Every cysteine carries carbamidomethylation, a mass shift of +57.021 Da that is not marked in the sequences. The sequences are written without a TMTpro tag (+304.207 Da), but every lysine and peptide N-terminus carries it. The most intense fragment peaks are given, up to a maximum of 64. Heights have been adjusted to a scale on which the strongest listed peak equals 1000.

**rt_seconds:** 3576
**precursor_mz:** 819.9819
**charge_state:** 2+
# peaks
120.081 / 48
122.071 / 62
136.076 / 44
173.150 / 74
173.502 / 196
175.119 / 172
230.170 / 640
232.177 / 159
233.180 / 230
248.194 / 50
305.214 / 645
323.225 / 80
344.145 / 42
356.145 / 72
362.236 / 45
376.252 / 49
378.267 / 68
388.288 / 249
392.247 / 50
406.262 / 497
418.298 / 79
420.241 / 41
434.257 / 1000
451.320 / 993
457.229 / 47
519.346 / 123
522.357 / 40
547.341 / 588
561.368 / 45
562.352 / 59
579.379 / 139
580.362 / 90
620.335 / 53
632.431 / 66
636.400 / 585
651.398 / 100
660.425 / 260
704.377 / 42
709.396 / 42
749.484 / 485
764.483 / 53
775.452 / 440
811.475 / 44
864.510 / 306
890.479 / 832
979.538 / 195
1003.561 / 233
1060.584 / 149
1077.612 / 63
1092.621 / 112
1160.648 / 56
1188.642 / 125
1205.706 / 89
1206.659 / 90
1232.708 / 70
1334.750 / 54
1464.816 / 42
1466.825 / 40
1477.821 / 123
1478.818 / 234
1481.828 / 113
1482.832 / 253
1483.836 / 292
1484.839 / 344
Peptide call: EIIDDLGQK
Probability: 99%
Formula: C60[13C]14H125N13[15N]4O23 | Theoretical neutral mass: 1637.9485 Da | Precursor mass error: +0.4 ppm | Intensity explained: 64% | Backbone bonds with an ion: 8 of 8 | Precursor neutral mass: 1637.949 Da
Identified fragments:
305.214  whole tag
344.145  IDD internal
406.262  a1
434.257  b1
451.320  y1
457.229  IIDD internal
519.346  a2
547.341  b2
561.368  y2-H2O
562.352  y2-NH3
579.379  y2
632.431  a3
636.400  y3
660.425  b3
749.484  y4
775.452  b4
811.475  parent-NH3++
864.510  y5
890.479  b5
979.538  y6
1003.561  b6
1060.584  b7
1092.621  y7
1160.648  a8
1188.642  b8
1205.706  y8

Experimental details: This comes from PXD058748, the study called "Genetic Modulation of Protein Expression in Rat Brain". Sample origin: Rattus norvegicus. Recorded for this sample: material: whole brain. Digestion was done with trypsin. MS2 spectra: HCD, acquired on Orbitrap Fusion.